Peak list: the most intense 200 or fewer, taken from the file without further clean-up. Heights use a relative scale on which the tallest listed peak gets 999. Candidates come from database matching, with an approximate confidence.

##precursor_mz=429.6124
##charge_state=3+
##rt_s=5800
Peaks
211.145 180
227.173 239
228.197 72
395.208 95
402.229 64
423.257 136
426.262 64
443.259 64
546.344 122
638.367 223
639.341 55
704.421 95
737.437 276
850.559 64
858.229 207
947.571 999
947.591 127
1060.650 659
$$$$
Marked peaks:
402.229: y4+
638.367: y6+
737.437: y7+
947.571: y9+
1060.650: y10+
227.173: b2+
211.145: int IP
546.344: int PLVVH
Candidates, best first:
1. LIIPLVVHSAPK [probable]
Molecular formula: C62H107N15O14; Theoretical neutral mass: 1285.8122 Da; Bond coverage: 5 of 11; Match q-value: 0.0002; Order not fixed by the main ion series: P4-L5, V7-H8, S9-K12

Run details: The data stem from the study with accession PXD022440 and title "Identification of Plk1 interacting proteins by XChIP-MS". The sample comes from Xenopus laevis. Conditions of this sample: material: chromatin immunoprecipitate from sperm nuclei replicated in egg extract; extract: formaldehyde cross-linked chromatin immunoprecipitation, in-gel tryptic digest. The digestion used trypsin. These spectra were measured on TripleTOF 4600.